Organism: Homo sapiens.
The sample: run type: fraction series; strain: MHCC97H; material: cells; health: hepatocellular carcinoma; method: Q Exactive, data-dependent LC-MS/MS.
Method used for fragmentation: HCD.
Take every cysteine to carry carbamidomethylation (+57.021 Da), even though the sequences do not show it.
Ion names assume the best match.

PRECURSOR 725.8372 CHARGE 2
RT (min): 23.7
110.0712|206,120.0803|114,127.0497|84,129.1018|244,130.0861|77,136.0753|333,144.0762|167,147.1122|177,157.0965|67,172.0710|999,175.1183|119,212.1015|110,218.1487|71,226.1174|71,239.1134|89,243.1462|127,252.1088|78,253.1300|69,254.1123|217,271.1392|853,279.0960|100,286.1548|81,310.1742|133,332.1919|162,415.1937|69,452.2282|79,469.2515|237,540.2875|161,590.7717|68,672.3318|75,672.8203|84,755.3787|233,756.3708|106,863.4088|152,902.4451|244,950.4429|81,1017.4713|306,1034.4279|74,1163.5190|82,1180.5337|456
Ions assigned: 147.1122 [y(1)], 218.1487 [y(2)], 332.1919 [y(3)], 469.2515 [y(4)], 540.2875 [y(5)], 755.3787 [y(7)], 902.4451 [y(8)], 1017.4713 [y(9)], 1180.5337 [y(10)], 590.7717 [y(10)²⁺], 172.0710 [b(2)], 271.1392 [b(3)], 129.1018 [y(1)-H2O], 130.0861 [y(1)-NH3], 452.2282 [y(4)-NH3], 253.1300 [b(3)-H2O], 254.1123 [b(3)-NH3], 144.0762 [a(2)], 243.1462 [a(3)], 157.0965 [int(GV)], 252.1088 [int(HN)], 279.0960 [int(YD)], 110.0712 [Imm-H], 120.0803 [Imm-F], 136.0753 [Imm-Y]
Proposed peptide: NGVYDFSQAHNAK - 0.99
PTMs: none
Calculated monoisotopic mass: 1449.6637 Da
Cleavages seen: 10 of 12
Source protein: Melanoma-associated antigen D1 (MAGED1, Q9Y5V3)
Order not fixed by the main ion series: N1-G2, S7-Q8